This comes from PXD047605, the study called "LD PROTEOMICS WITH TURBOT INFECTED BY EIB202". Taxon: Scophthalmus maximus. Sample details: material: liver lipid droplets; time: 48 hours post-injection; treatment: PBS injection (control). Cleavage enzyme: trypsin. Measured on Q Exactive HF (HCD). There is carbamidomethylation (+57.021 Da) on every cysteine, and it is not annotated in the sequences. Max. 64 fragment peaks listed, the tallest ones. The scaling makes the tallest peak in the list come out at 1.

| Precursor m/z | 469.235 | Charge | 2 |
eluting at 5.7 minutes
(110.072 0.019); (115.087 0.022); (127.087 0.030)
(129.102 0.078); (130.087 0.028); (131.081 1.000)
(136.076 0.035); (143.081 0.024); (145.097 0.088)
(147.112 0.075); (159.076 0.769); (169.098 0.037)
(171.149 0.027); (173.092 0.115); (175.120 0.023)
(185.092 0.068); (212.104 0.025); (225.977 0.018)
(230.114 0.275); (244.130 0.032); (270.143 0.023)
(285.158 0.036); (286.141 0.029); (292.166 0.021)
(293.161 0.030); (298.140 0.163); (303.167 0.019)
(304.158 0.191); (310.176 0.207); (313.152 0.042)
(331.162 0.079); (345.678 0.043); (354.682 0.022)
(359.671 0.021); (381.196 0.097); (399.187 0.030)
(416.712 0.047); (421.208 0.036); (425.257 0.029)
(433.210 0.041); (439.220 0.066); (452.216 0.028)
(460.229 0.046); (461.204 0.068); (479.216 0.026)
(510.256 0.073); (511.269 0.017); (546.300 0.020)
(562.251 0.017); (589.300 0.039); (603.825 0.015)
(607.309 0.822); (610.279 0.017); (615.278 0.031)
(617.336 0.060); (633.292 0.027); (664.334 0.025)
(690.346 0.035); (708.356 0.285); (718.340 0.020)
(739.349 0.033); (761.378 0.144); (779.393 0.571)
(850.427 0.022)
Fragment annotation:
- 115.087: int AA-CO
- 129.102: y1-H2O
- 130.087: y1-NH3
- 131.081: a2
- 136.076: immonium Y
- 143.081: int AA
- 145.097: int AT-CO
- 147.112: y1
- 159.076: b2
- 169.098: int PA
- 173.092: int AT
- 212.104: b3-H2O
- 230.114: b3
- 244.130: int AAT
- 270.143: int ATP
- 292.166: y2-H2O
- 298.140: int PAE
- 303.167: a4
- 304.158: y5++
- 310.176: y2
- 313.152: b4-H2O
- 331.162: b4
- 345.678: y6-H2O++
- 354.682: y6++
- 381.196: y7-H2O++
- 399.187: int TPAE
- 416.712: y8-H2O++
- 421.208: y3-H2O
- 439.220: y3
- 460.229: parent-H2O++
- 461.204: int PAEY
- 510.256: y4
- 589.300: y5-H2O
- 607.309: y5
- 610.279: b7-H2O
- 690.346: y6-H2O
- 708.356: y6
- 761.378: y7-H2O
- 779.393: y7
- 850.427: y8
Matches:
- SAATPAEYK: 99%
PTMs: none; Formula: C41H64N10O15; Theoretical neutral mass: 936.4553 Da; Share of listed intensity explained: 89%; Cleavages seen: 8 of 8; Neutral mass: 936.455 Da; Residues the ladder does not order: none